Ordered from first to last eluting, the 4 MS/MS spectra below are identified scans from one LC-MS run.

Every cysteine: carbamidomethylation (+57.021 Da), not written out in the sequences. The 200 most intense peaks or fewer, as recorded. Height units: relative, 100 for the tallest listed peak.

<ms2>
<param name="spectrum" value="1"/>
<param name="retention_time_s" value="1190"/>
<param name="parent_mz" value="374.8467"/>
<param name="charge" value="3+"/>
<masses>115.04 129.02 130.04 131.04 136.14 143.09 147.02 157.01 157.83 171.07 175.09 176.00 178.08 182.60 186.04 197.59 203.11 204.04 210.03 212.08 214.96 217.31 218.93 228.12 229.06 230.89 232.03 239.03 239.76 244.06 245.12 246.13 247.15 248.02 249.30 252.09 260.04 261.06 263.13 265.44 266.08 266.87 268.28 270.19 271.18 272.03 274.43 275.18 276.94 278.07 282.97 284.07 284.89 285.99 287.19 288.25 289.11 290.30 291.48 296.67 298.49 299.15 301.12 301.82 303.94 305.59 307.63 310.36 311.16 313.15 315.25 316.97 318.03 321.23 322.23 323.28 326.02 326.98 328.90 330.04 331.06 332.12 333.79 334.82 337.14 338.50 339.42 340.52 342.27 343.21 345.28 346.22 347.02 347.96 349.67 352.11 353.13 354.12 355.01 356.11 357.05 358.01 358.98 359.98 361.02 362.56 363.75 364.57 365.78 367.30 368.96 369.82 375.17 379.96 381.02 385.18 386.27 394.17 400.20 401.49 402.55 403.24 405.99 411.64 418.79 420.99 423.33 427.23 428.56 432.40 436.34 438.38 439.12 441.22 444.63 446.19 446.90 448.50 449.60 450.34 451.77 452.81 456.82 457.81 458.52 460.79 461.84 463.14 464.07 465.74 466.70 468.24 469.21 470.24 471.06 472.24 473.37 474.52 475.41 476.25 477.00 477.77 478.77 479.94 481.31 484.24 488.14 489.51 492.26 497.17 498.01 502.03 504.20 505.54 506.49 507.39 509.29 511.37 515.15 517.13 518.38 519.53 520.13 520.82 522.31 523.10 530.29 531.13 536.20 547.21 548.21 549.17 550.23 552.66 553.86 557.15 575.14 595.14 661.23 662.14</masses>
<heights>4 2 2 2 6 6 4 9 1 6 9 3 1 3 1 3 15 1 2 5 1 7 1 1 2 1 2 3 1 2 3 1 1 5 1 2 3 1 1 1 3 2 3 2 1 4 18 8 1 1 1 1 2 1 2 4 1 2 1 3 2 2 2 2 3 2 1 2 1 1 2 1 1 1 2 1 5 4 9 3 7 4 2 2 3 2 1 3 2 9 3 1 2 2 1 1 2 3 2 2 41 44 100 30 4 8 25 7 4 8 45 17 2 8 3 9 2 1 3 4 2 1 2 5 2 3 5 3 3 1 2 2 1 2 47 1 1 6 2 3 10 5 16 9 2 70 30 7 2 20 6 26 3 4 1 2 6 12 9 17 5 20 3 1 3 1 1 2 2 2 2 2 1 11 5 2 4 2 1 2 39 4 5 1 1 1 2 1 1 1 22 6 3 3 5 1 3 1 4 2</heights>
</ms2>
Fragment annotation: 147.02 y_1, 175.09 a_2, 203.11 b_2, 368.96 precursor-18^3, 385.18 y_3, 386.27 y_3 M+1, 460.79 y_7^2, 518.38 y_8^2, 548.21 y_4, 549.17 y_4 M+1
Candidates, best first:
1. SDCVIYTHK: 0.99

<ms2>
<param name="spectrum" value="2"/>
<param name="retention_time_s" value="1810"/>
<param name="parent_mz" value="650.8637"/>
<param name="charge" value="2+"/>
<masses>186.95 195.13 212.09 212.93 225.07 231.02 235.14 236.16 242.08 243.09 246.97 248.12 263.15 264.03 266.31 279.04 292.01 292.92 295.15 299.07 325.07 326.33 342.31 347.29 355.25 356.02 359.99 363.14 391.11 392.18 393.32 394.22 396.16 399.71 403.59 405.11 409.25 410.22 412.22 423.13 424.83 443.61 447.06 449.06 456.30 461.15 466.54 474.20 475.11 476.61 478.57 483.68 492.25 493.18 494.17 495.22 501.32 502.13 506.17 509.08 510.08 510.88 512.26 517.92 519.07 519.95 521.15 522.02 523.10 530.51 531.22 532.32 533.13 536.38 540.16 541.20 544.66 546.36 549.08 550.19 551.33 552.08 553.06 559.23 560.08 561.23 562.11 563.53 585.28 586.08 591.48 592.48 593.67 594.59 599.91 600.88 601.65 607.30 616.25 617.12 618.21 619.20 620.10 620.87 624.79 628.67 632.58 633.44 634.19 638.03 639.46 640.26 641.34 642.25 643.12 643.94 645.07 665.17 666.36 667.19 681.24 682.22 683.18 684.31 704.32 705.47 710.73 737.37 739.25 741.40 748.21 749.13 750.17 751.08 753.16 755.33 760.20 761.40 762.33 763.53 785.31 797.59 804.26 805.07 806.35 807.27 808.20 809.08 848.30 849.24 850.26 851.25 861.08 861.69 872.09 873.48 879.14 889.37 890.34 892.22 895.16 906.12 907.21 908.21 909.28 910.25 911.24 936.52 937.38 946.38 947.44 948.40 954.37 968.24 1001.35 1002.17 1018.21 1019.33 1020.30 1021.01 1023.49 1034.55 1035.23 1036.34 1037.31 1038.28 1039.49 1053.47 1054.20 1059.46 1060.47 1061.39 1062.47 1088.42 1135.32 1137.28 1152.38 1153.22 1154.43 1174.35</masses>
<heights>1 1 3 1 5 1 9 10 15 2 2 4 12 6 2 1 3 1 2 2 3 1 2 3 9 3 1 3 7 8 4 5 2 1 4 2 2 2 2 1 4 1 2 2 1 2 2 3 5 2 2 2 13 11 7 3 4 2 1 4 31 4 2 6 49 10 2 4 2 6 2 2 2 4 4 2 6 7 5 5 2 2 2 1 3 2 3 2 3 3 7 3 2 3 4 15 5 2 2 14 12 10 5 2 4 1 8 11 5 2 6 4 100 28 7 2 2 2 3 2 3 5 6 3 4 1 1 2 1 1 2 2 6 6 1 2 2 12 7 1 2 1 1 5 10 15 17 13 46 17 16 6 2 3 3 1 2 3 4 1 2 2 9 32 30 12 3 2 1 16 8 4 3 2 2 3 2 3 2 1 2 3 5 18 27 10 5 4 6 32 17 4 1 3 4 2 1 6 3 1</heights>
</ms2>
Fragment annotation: 225.07 b_2-17, 242.08 b_2, 248.12 y_2, 355.25 b_3, 394.22 b_4-18, 475.11 y_4, 540.16 b_5, 541.20 b_5 M+1, 617.12 y_6, 666.36 b_7-18, 704.32 y_7, 705.47 y_7 M+1, 761.40 y_8, 762.33 y_8 M+1, 889.37 y_9, 946.38 y_10, 947.44 y_10 M+1, 954.37 b_10, 1053.47 b_11, 1059.46 y_11, 1060.47 y_11 M+1
Candidates, best first:
1. IQLGQGSAAQVTK: 0.99

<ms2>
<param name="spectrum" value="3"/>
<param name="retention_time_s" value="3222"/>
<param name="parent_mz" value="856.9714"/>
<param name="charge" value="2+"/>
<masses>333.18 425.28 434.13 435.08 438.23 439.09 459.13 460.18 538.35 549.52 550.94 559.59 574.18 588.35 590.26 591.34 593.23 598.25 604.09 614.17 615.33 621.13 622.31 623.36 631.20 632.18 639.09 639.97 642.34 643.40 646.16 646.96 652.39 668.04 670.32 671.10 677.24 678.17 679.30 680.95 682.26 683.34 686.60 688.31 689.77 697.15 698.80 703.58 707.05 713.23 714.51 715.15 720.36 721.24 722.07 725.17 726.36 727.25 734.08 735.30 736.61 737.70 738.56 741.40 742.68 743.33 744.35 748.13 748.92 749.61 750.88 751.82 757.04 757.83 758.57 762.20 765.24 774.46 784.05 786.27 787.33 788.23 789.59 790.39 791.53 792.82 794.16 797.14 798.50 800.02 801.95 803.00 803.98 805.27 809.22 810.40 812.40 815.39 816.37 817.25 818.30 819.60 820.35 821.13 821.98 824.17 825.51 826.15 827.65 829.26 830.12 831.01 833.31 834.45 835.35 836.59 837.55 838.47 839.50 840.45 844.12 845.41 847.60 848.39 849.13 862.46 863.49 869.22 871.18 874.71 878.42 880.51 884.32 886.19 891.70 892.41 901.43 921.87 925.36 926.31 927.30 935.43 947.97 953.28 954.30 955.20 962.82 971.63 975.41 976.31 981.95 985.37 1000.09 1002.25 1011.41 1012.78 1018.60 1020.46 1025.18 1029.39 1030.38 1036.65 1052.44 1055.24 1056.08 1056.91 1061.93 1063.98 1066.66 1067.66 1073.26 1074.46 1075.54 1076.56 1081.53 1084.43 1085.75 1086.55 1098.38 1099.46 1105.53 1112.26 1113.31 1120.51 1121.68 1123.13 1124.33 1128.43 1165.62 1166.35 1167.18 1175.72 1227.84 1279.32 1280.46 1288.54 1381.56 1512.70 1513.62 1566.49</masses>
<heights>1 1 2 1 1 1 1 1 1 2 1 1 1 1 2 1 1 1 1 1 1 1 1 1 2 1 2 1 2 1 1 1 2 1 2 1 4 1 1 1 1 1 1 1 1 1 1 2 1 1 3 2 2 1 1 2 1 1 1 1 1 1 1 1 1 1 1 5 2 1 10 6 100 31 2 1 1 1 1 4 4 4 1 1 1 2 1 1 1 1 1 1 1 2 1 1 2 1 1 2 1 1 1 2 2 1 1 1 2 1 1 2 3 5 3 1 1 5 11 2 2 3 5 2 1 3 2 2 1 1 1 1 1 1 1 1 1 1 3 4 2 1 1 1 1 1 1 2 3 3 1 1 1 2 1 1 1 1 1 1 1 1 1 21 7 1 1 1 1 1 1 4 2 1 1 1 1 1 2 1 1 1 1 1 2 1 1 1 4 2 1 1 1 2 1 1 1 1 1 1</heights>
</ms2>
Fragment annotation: 434.13 y_3, 677.24 y_6, 678.17 y_6 M+1, 757.04 y_14^2, 788.23 y_7-17, 833.31 b_8-18, 834.45 b_8-17, 835.35 b_8-17 M+1, 845.41 y_8-17, 862.46 y_8, 975.41 y_9, 1074.46 y_10, 1075.54 y_10 M+1
Candidates, best first:
1. TVPQNVVLGQSGVTWK: 0.99

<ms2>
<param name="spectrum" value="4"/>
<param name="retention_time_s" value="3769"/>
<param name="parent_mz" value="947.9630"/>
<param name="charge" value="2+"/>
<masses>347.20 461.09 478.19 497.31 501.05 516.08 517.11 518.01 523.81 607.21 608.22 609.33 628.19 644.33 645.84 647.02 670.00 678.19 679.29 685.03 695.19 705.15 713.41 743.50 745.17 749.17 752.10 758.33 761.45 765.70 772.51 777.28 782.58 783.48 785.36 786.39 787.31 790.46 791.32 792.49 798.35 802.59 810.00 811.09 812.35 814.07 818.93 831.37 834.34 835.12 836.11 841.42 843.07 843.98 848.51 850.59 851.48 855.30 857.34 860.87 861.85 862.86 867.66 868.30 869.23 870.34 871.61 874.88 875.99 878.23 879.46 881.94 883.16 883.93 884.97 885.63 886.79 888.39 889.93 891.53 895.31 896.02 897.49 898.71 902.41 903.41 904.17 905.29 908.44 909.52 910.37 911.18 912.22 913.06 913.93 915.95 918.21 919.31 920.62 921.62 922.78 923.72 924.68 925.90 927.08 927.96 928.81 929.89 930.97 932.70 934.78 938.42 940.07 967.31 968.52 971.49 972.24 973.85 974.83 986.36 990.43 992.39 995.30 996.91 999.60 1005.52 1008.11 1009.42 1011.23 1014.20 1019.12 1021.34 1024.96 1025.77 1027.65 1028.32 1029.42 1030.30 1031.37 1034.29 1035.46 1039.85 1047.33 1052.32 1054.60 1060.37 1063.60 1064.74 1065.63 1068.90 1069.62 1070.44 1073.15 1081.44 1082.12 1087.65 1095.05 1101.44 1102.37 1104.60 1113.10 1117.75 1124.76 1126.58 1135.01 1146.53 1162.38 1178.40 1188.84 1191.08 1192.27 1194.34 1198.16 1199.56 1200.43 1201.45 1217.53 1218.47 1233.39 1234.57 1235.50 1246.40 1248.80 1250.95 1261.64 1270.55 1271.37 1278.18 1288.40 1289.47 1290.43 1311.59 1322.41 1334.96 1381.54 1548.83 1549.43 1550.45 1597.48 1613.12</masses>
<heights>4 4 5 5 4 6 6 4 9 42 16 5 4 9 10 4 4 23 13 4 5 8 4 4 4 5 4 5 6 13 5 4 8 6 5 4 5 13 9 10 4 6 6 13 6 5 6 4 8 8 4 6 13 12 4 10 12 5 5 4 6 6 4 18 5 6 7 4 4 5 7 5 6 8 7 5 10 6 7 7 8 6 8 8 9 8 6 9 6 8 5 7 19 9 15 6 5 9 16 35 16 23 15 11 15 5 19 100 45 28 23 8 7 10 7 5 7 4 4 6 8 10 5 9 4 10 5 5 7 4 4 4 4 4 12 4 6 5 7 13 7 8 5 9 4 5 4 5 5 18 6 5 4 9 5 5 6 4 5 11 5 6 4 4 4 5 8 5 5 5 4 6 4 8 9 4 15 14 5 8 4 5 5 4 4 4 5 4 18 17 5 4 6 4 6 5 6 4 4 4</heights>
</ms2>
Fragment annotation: 347.20 y_3, 607.21 y_5, 608.22 y_5 M+1, 644.33 b_6-18, 678.19 y_6, 679.29 y_6 M+1, 705.15 a_7, 790.46 y_14^2, 905.29 y_8, 990.43 b_9, 1034.29 y_9, 1035.46 y_9 M+1, 1162.38 y_10, 1199.56 b_11-18, 1200.43 b_11-17, 1201.45 b_11-17 M+1, 1217.53 b_11, 1218.47 b_11 M+1, 1270.55 b_12-18, 1288.40 b_12, 1289.47 b_12 M+1
Candidates, best first:
1. ESVAQFAQENIAPYAEK: 0.99

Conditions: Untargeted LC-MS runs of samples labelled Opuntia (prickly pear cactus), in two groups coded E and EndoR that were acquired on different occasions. Proteins were subjected to digestion with trypsin. How were the ions fragmented? By CID. Fragment masses are of low resolution, good to about 0.5 m/z.